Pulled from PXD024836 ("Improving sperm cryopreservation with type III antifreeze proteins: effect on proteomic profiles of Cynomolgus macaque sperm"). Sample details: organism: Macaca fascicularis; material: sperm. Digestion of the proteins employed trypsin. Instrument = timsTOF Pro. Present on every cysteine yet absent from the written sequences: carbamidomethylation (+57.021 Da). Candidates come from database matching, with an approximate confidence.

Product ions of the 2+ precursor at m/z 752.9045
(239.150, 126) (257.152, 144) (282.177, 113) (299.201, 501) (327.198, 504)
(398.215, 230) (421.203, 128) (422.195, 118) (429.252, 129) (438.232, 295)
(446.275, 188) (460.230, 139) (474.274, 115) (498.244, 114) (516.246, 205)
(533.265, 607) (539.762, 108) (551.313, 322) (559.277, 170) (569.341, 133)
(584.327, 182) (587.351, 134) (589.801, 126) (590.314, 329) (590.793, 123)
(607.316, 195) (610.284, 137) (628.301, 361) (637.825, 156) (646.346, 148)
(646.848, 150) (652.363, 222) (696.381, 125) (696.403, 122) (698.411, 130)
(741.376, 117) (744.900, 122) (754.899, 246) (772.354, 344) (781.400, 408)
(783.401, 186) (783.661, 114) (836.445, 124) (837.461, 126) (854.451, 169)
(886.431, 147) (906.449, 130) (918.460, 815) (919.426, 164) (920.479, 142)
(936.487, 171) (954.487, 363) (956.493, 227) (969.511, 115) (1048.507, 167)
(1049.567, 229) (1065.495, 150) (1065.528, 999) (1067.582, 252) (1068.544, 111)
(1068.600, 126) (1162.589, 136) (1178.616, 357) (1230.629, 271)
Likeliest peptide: GGVILFHETLYQK, probability 99%
Formula: C71H109N17O19; Matched intensity: 51%; Bonds covered: 9 of 12; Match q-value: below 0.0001; Neutral mass: 1503.794 Da; Peptide ends: one end was not made by the enzyme
Fragment ions:
b4: 327.198
internal LFH: 398.215
y3-17: 421.203
y3: 438.232
y8^2: 533.265
y4: 551.313
b6-18: 569.341
b6: 587.351
y9^2: 589.801
y10-17^2: 637.825
y10^2: 646.346
y10^2 iso1: 646.848
y5: 652.363
y6: 781.400
y7: 918.460
b9-18: 936.487
b9: 954.487
y8-17: 1048.507
b10-18: 1049.567
y8: 1065.528
b10: 1067.582
y9: 1178.616
b11: 1230.629